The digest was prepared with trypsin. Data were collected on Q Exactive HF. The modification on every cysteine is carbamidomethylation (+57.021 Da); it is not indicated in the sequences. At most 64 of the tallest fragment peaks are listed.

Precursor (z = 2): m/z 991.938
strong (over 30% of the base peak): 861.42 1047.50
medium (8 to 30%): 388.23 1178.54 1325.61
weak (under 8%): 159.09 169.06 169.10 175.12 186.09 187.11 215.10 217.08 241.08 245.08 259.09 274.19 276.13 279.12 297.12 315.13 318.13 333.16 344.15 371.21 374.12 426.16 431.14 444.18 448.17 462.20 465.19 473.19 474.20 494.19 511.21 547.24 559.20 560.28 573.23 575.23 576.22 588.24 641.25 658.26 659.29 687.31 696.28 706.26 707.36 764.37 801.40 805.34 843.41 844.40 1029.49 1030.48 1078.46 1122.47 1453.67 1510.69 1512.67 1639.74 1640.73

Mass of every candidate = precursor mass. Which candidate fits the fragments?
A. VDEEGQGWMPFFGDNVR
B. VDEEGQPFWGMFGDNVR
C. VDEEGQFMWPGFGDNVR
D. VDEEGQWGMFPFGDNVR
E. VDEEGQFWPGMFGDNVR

Answer: C
A count of matched b and y ions gives 12 for A, 12 for B, 18 for C, 12 for D and 14 for E.

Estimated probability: 0.99
Interpreted peaks: 159.09 [W immonium], 175.12 [y(1)+], 186.09 [GQ internal], 187.11 [a(2)+], 215.10 [b(2)+], 217.08 [DE-CO internal], 241.08 [EE-H2O internal], 245.08 [DE internal], 259.09 [EE internal], 274.19 [y(2)+], 276.13 [QF internal], 279.12 [FM internal], 297.12 [EGQ-H2O internal], 315.13 [EGQ internal], 318.13 [MW internal], 333.16 [GQF internal], 344.15 [b(3)+], 374.12 [DEE internal], 388.23 [y(3)+], 431.14 [DEEG internal], 462.20 [EGQF internal], 465.19 [FMW internal], 473.19 [b(4)+], 474.20 [PGFGD internal], 560.28 [y(5)+], 588.24 [PGFGDN internal], 658.26 [b(6)+], 764.37 [y(7)+], 805.34 [b(7)+], 843.41 [y(8)-H2O+], 844.40 [y(8)-NH3+], 861.42 [y(8)+], 1029.49 [y(9)-H2O+], 1030.48 [y(9)-NH3+], 1047.50 [y(9)+], 1122.47 [b(9)+], 1178.54 [y(10)+], 1325.61 [y(11)+], 1453.67 [y(12)+], 1510.69 [y(13)+], 1639.74 [y(14)+], 1640.73 [y(14)+ isotope]